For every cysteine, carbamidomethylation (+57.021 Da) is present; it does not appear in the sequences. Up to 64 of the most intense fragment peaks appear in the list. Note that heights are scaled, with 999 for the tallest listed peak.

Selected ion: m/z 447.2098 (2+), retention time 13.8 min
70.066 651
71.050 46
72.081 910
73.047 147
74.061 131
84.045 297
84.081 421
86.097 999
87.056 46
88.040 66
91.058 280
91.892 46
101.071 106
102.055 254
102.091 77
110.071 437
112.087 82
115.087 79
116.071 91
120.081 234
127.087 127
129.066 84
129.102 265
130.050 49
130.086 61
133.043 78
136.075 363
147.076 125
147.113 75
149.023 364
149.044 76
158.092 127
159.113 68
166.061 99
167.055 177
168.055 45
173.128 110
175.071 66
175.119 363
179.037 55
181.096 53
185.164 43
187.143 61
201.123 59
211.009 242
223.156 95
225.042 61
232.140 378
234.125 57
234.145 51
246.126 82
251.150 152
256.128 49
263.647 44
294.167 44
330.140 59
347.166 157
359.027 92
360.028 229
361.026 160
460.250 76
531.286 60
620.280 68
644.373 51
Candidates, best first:
1. SSVCIN(deam)GR	confident, 99%
Mods: deamidation on N6; Elemental formula: C34H60N12O14S; Explained intensity: 33%; Backbone bonds with an ion: 6 of 7; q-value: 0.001; From protein: Complement factor H isoform X1 (LOC102543113, A0ABM5C875); Protein positions: 788-795; Taxon: Vicugna pacos; Observed mass: 892.405 Da; Order taken from the database: none
Fragment annotation: 72.081 V immonium, 86.097 L/I immonium, 112.087 R-NH3 immonium, 133.043 C(cam) immonium, 147.076 a2, 158.092 y1-NH3, 175.071 b2, 175.119 y1, 232.140 y2, 256.128 b3-H2O, 330.140 y3-NH3, 347.166 y3, 460.250 y4, 620.280 y5

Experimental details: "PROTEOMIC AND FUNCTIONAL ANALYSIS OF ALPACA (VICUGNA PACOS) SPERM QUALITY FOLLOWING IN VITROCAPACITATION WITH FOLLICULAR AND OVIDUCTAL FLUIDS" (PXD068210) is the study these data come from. The sample was obtained from Vicugna pacos. The study asks how follicular fluid and oviductal fluid from the peri-ovulatory female tract shape alpaca sperm capacitation. Pooled sperm were incubated in Fert-TALP alone or with 20% follicular or oviductal fluid, and sperm function and proteomes were compared. The fluids themselves were also profiled. The runs here are duplicate injections of pooled follicular fluid. Conditions of this sample: material: follicular fluid; time: preovulatory (7-9 mm follicles). For digestion, trypsin was used. Spectra were acquired by HCD fragmentation; the instrument was Q Exactive.